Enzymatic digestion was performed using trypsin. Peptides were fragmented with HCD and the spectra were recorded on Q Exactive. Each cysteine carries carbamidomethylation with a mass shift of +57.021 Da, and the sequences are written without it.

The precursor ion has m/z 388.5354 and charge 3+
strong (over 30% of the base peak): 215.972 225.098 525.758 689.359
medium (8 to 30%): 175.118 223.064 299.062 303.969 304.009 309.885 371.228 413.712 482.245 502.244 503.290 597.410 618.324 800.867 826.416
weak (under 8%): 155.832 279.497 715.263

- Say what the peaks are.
  y1 +R = 175.12 | y4 +NTL = 503.29 | y5 +D = 618.32 | y6 +A = 689.36 | y7 +H = 826.42 | y7^2+ = 413.71 | y8^2+ +H = 482.25 | y9^2+ +S = 525.76

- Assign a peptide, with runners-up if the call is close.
  #1 ISHHADNTLR, probability 99%

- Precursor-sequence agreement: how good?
  Computed m/z 388.5354, giving 0.0 ppm error.

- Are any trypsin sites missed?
  No site was missed.